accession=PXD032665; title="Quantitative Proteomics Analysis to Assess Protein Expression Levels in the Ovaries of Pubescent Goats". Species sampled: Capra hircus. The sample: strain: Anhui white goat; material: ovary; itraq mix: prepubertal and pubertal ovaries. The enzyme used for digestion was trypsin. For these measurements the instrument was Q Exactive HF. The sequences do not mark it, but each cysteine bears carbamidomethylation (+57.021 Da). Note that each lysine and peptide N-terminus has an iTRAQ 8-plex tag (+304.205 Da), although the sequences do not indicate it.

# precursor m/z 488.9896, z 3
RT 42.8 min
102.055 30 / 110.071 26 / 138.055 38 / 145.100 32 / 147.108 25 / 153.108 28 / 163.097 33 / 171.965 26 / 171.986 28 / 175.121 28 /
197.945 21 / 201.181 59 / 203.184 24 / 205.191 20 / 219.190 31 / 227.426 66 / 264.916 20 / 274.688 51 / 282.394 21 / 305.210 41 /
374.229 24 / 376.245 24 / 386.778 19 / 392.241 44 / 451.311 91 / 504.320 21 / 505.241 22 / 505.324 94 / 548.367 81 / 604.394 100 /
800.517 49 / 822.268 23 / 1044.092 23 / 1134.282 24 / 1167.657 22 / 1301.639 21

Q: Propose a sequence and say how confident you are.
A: SIVLTVPK 99%

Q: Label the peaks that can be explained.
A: y2 2+ = 274.688 | cleaved tag = 305.210 | b1 = 392.241 | y1 = 451.311 | b2 = 505.324 | y2 = 548.367 | b3 = 604.394 | b5-H2O = 800.517

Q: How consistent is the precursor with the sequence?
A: A theoretical m/z of 488.9918 puts the error at -4.6 ppm.

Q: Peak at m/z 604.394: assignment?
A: You are looking at b3 at m/z 604.394, which corresponds to the first 3 residues (SIV), charge 1+.

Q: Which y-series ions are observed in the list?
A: y1 and y2.